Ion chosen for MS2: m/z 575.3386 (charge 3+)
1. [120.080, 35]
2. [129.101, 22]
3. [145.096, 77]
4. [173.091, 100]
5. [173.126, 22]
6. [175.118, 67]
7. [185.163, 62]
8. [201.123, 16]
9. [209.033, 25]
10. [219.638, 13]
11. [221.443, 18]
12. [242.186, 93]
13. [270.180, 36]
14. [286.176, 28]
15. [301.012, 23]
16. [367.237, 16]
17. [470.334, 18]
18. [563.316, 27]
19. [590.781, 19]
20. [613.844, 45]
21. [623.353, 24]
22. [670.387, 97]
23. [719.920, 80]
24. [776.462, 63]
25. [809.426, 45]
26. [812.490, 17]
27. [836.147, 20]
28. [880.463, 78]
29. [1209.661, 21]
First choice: TALVITENIRPVLER (90%)
Formula: C76H134N22O23 | Precursor error: -3.0 ppm | Cleavages seen: 6 of 14 | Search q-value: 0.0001 | Protein match: Methylaspartate mutase (NITMOv2_3302, A0A0K2GFF6) | Taxon: Nitrospira moscoviensis | Precursor neutral mass: 1722.994 Da | Order taken from the database: T1-A2, E7-E14
Fragment matches:
145.096 a2
173.091 b2
175.118 y1
286.176 b3
367.237 b4-18
563.316 y9^2+
613.844 y10^2+
670.387 y11^2+
719.920 y12^2+
776.462 y13^2+
1209.661 y10-17

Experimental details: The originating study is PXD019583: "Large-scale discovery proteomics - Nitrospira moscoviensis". Sample from Nitrospira moscoviensis. Conditions of this sample: run type: fraction series; strain: M-1; genome: NZ_CP011801.1; material: cells; medium: NOB mineral salts medium with nitrite; setting: membrane bioreactor, steady state; extract: soluble protein fraction, high pH reversed-phase fractionated; fraction: high pH fraction 7. Digestion was done with trypsin. Spectra were acquired on Q Exactive.